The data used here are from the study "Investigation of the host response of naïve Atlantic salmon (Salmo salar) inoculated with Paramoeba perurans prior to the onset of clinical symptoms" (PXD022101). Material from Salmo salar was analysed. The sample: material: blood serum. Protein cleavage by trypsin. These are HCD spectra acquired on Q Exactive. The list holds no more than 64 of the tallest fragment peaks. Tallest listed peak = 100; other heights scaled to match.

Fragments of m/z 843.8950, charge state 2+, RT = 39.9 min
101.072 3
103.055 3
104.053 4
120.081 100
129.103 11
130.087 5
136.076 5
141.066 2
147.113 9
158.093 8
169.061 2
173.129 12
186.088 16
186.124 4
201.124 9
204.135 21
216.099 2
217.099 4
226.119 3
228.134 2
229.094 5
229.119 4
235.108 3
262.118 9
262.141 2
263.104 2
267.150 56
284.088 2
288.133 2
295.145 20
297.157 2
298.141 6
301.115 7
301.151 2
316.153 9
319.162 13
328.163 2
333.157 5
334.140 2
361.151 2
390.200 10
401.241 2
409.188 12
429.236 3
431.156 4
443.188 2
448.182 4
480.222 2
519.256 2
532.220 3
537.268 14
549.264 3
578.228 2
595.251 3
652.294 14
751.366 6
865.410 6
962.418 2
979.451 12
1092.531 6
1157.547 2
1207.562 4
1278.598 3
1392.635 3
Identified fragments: 147.113 y1 +K, 204.135 y2 +G, 319.162 y3 +D, 390.200 y4 +A, 537.268 y5 +F, 652.294 y6 +D, 751.366 y7 +V, 865.410 y8 +N, 979.451 y9 +N, 1092.531 y10 +I, 1207.562 y11 +D, 1278.598 y12 +A, 1392.635 y13 +N, 295.145 b2 +FF, 409.188 b3 +N, 480.222 b4 +A, 595.251 b5 +D, 129.103 y1-H2O, 130.087 y1-NH3, 186.124 y2-H2O, 301.151 y3-H2O, 519.256 y5-H2O, 962.418 y9-NH3, 578.228 b5-NH3, 267.150 a2, 158.093 int NA-CO, 186.088 int NA, 201.124 int DI-CO, 228.134 int IN, 229.094 int NN, 229.119 int DI, 235.108 int DF-CO, 262.118 int FN, 263.104 int DF, 301.115 int NAD, 328.163 int NNV, 333.157 int FNA, 334.140 int DFA, 443.188 int NNVD, 448.182 int FNAD, 120.081 immonium F
Putative IDs:
1. FFNADINNVDFADGK (confidence 99%)
PTMs: none
Chemical formula: C76H107N19O25
Theoretical neutral mass: 1685.7686 Da
Precursor error: +4.1 ppm
Bonds covered: 13 of 14
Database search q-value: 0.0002
Protein's organism: Salmo salar
Neutral mass: 1685.775 Da
Order taken from the database: none